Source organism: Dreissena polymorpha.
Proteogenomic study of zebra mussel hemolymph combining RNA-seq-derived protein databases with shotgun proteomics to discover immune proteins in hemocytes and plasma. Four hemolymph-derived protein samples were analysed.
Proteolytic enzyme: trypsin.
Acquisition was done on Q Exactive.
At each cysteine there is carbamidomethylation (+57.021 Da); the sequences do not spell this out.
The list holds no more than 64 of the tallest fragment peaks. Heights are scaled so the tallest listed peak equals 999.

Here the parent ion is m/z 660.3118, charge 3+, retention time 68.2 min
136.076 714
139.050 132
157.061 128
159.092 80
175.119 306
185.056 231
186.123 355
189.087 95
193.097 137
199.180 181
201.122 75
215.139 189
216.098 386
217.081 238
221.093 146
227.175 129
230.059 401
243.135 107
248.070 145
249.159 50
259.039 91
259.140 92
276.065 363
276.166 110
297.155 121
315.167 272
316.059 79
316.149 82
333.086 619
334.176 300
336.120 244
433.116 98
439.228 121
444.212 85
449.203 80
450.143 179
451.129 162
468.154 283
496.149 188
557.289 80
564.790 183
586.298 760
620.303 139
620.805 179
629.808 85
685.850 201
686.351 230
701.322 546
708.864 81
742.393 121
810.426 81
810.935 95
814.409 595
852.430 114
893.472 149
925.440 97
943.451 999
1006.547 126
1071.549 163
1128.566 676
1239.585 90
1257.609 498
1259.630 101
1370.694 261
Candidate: CDGYILEGKELDFYTR
Assignment confidence: 0.99
Elemental formula: C88H131N21O29S; Calculated mass: 1977.9142 Da; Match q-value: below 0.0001; Observed mass: 1977.914 Da
Interpreted peaks:
136.076 714 Imm-Y
139.050 132 ?
157.061 128 ?
159.092 80 ?
175.119 306 y1
185.056 231 ?
186.123 355 int(GK)
189.087 95 ?
193.097 137 int(GY-CO)
199.180 181 int(IL-CO)
201.122 75 ?
215.139 189 int(LE-CO)
216.098 386 ?
217.081 238 ?
221.093 146 int(GY)
227.175 129 int(IL)
230.059 401 ?
243.135 107 int(LE)
248.070 145 a2
249.159 50 ?
259.039 91 ?
259.140 92 y2-NH3
276.065 363 b2
276.166 110 y2
297.155 121 int(EGK-H2O)
315.167 272 int(EGK)
316.059 79 ?
316.149 82 ?
333.086 619 b3
334.176 300 int(GYI)
336.120 244 int(DGY)
433.116 98 ?
439.228 121 y3
444.212 85 int(EGKE)
449.203 80 int(DGYI)
450.143 179 ?
451.129 162 ?
468.154 283 a4
496.149 188 b4
557.289 80 ?
564.790 183 y9++
586.298 760 y4
620.303 139 y10-H2O++
620.805 179 y10-H2O++ isotope
629.808 85 ?
685.850 201 y11++
686.351 230 y11++ isotope
701.322 546 y5
708.864 81 ?
742.393 121 y12++
810.426 81 ?
810.935 95 ?
814.409 595 y6
852.430 114 y14++
893.472 149 ?
925.440 97 y7-H2O
943.451 999 y7
1006.547 126 ?
1071.549 163 y8
1128.566 676 y9
1239.585 90 ?
1257.609 498 y10
1259.630 101 ?
1370.694 261 y11